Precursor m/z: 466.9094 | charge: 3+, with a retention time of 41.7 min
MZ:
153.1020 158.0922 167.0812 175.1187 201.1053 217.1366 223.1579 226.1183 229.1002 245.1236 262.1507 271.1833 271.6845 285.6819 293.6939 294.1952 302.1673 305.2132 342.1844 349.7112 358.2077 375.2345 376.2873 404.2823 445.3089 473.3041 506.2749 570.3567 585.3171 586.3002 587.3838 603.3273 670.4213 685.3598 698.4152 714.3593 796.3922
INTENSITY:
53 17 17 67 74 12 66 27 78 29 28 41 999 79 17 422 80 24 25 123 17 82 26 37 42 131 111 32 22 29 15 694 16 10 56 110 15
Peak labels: y1 (175.1187), y2 (262.1507), y3 (375.2345), y4 (506.2749), y5 (603.3273), y5^2+ (302.1673), b1 (404.2823), b4 (796.3922), y1-17 (158.0922), y2-17 (245.1236), y3-17 (358.2077), y5-18 (585.3171), y5-17 (586.3002), y6-17 (714.3593), b2-98 (473.3041), b3-98 (570.3567), b4-98 (698.4152), a1 (376.2873), int. PM-28 (201.1053), int. PQ (226.1183), int. PM (229.1002), int. PMI (342.1844), tag ion (305.2132)
Proposed sequence: (tmtpro)-VS(ph)PQPMISR
Confidence: 0.99
PTMs: a TMTpro tag on the N-terminus and phosphorylation on S2; Elemental formula: C51[13C]7H101N14[15N]2O19PS; Monoisotopic mass: 1397.7063 Da; Share of listed intensity explained: 49%; Backbone bonds with an ion: 6 of 8; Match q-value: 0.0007; From protein: SLAIN motif-containing protein 2 (SLAIN2, Q9P270)

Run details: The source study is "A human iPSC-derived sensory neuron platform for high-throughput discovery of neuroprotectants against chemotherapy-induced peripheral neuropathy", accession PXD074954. The sample derives from Homo sapiens. Conditions of this sample: run type: fraction series; extract: Fe-NTA phosphopeptide enrichment; fraction: 14. Peptides were produced with trypsin as the protease. The mass spectrometer used was Orbitrap Ascend, with HCD as the fragmentation method.